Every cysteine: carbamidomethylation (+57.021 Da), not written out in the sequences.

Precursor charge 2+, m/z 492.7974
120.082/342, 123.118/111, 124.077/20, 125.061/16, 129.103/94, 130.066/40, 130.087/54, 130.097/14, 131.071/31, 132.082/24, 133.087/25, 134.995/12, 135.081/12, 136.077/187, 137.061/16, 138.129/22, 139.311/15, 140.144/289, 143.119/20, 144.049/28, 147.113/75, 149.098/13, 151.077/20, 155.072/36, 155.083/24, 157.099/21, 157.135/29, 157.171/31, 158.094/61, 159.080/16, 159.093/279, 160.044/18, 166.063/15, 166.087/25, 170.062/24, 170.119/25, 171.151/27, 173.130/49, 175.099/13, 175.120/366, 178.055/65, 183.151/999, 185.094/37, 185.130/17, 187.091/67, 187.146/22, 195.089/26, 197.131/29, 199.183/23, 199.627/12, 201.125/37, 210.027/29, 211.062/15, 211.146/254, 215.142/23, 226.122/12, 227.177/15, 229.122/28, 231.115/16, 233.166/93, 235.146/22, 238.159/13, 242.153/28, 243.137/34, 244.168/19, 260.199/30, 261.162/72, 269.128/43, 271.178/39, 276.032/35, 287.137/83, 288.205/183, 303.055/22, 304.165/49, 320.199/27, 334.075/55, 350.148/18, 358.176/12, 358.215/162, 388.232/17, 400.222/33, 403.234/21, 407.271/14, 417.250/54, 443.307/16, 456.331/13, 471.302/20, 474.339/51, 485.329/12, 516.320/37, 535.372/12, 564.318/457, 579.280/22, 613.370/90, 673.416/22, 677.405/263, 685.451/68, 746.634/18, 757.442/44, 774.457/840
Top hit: PIPIFIER, high
Modifications: none; Formula: C48H77N11O11; Monoisotopic mass: 983.5804 Da; Share of listed intensity explained: 57%; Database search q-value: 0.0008; Observed mass: 983.580 Da
Peak annotations: 120.08 is imm F, 158.09 is y1-NH3, 175.12 is y1, 183.15 is a2, 211.15 is b2, 215.14 is internal IE-CO, 233.17 is internal IF-CO, 243.14 is internal IE, 261.16 is internal IF, 287.14 is y2-NH3, 304.17 is y2, 358.22 is internal PIF, 400.22 is y3-NH3, 417.25 is y3, 471.30 is internal IPIF, 564.32 is y4, 677.41 is y5, 774.46 is y6

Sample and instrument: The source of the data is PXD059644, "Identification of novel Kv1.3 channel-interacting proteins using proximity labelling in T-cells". The biological material was derived from Homo sapiens. Sample conditions: strain: Jurkat clone E6-1; material: cells; medium: RPMI-1640 with 10% FBS. The digestion used trypsin. The mass spectrometer was Q Exactive. Processing: isotope clusters collapsed and converted to charge 1; other peaks left as measured.